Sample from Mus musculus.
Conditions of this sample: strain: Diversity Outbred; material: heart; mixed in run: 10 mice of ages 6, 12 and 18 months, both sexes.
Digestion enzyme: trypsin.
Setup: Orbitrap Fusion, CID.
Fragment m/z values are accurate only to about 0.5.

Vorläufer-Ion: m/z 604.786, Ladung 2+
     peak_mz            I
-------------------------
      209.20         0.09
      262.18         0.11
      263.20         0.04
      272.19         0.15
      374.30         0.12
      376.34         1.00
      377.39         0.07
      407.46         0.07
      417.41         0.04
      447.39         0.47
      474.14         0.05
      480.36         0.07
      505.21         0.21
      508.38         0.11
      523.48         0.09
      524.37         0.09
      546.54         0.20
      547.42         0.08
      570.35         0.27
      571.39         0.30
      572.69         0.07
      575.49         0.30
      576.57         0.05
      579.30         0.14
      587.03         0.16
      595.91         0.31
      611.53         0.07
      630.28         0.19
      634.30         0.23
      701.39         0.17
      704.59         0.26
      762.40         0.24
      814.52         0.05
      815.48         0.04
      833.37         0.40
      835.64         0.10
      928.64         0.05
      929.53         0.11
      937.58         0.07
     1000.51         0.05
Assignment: DEEMEQAK[+229.1629], probability 99%
Mods: a TMT 6/10/11-plex tag on K8
Chemical formula: C46[13C]4H82N11[15N]O20S
Monoisotopic mass: 1207.5594 Da
Matched intensity: 56%
Precursor neutral mass: 1207.557 Da
Residues the ladder does not order: D1-E3
Peak identities:
mz,ion
374.30,b3
376.34,y1
377.39,y1+i
447.39,y2
505.21,b4
575.49,y3
576.57,y3+i
595.91,precursor-H2O^2
634.30,b5
704.59,y4
762.40,b6
833.37,b7
835.64,y5